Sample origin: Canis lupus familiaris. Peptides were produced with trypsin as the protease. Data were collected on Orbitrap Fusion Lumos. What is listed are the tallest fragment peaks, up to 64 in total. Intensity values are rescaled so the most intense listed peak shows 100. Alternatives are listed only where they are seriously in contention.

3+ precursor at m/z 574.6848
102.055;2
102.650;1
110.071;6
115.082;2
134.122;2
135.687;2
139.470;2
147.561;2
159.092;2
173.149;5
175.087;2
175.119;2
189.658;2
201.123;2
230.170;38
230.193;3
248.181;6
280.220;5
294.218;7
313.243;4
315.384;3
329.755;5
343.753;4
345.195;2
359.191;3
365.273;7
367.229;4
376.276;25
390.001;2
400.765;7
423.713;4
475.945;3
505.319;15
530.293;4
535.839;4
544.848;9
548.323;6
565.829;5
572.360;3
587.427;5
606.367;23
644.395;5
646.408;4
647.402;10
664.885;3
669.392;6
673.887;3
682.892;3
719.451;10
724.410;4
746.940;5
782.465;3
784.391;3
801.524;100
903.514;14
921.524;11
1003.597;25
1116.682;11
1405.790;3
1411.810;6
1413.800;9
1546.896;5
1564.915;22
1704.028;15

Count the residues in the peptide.
The peptide has 8 residues.

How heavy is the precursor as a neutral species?
Take the m/z, subtract 1.00728, multiply what remains by 3, and you get 1721.033 Da.

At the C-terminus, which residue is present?
The residue is lysine (K).

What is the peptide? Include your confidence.
(+229.16)-K(+229.16)VDW(+15.99)LTEK(+229.16)
ID confidence: probable, 90%

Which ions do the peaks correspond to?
[(102.055, "imm(E)"), (159.092, "imm(W)"), (230.170, "intact tag"), (294.218, "b1++"), (343.753, "b2++"), (376.276, "y1"), (505.319, "y2"), (587.427, "b1"), (606.367, "y3"), (664.885, "b7-H2O++"), (673.887, "b7++"), (719.451, "y4"), (801.524, "b3"), (903.514, "y5-H2O"), (921.524, "y5"), (1003.597, "b4"), (1116.682, "b5")]

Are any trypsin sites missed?
1 in total, after K1.

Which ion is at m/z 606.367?
You are looking at y3 at m/z 606.367, which corresponds to the last 3 residues (TEK), charge 1+.